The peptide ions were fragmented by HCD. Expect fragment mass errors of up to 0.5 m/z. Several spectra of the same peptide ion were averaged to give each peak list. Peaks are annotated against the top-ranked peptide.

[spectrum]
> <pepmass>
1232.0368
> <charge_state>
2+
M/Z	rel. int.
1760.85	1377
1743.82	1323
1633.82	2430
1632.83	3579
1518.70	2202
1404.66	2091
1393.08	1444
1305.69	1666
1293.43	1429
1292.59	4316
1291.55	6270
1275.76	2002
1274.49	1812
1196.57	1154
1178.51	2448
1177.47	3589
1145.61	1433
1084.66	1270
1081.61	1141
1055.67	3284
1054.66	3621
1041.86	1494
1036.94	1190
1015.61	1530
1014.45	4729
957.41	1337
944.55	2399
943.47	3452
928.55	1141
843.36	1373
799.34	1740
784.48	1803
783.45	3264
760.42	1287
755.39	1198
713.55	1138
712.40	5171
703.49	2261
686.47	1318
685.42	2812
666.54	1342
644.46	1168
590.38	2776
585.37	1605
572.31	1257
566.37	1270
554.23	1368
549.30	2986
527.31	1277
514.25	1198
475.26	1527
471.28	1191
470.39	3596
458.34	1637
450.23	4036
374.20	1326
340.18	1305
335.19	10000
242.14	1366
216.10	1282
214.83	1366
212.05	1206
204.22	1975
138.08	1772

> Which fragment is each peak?
y(2) +C(+57.02)R 335.19, y(3) +D 450.23, y(4) +V 549.30, y(5) +Y 712.40, y(6) +A 783.45, y(7) +C(+57.02) 943.47, y(8) +A 1014.45, y(9) +Y 1177.47, y(10) +N 1291.55, y(11) +I 1404.66, y(12) +N 1518.70, y(13) +N 1632.83, y(14) +Q 1760.85, b(3) +SGA 216.10, b(5) +SA 374.20, b(6) +T 475.26, b(7) +D 590.38, b(8) +L 703.49, y(10)-NH3 1274.49, y(14)-NH3 1743.82, b(7)-H2O 572.31, b(8)-H2O 685.42, b(10)-NH3 or y(15)-H2O++ 928.55, b(8)-H2O isotope 686.47, y(5) isotope 713.55, y(6) isotope 784.48, y(7) isotope 944.55, y(8) isotope 1015.61, y(9) isotope 1178.51, y(10) isotope 1292.59, y(13) isotope 1633.82

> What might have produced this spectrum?
SGASATDLQNNINYAC(+57.02)AYVDC(+57.02)R (very strong)

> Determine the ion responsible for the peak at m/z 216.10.
The annotation at m/z 216.10 is b(3), which stands for the first 3 residues (SGA), charge 1+.

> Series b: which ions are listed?
b3, b5, b6, b7 and b8.

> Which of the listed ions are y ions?
y2, y3, y4, y5, y6, y7, y8, y9, y10, y11, y12, y13 and y14.

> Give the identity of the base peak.
The ion y(2) accounts for m/z 335.19: the last 2 residues (CR), charge 1+.